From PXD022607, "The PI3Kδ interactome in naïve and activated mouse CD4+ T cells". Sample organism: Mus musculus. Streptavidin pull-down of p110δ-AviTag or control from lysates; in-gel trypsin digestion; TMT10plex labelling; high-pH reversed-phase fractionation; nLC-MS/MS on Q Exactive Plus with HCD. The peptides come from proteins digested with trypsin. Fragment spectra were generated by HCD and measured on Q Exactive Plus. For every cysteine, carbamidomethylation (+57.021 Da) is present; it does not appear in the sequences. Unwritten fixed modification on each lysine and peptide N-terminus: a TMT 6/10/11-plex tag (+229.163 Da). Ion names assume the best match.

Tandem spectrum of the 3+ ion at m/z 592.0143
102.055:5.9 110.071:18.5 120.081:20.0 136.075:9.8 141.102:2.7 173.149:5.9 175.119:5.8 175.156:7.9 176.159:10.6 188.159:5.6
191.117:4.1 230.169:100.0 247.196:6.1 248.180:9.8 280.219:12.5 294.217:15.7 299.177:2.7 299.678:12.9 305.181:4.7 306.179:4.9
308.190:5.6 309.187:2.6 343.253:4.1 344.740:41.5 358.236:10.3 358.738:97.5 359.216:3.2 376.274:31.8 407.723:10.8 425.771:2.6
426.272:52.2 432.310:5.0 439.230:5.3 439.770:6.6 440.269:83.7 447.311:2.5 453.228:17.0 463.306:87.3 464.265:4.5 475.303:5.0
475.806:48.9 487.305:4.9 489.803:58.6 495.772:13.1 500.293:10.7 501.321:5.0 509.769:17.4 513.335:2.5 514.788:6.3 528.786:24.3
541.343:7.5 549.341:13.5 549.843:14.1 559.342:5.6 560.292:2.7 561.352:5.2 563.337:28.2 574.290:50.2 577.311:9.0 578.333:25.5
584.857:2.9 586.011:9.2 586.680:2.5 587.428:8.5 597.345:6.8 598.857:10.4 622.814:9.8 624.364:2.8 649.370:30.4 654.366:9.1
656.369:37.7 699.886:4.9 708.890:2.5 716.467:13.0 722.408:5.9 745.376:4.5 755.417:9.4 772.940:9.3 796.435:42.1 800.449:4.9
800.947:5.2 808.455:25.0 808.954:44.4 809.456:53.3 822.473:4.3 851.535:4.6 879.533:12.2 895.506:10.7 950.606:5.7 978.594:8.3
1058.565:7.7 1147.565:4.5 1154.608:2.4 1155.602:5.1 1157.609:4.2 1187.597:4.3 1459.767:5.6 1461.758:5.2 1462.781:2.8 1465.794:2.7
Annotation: [(102.055, "Imm-E"), (120.081, "Imm-F"), (136.075, "Imm-Y"), (230.169, "whole tag"), (294.217, "b1++"), (358.738, "b2++"), (376.274, "y1"), (440.269, "b3++"), (463.306, "y2"), (489.803, "b4++"), (563.337, "b5++"), (578.333, "y3"), (586.011, "parent-H2O+++"), (587.428, "b1"), (598.857, "b6++"), (649.370, "y4"), (656.369, "b7++"), (699.886, "b8++"), (716.467, "b2"), (796.435, "y5"), (851.535, "a3"), (879.533, "b3"), (895.506, "y6"), (950.606, "a4"), (978.594, "b4"), (1058.565, "y7")]
Match: KEYVFADSK (prob. 99%)
Explained intensity: 50%; Bond coverage: 8 of 8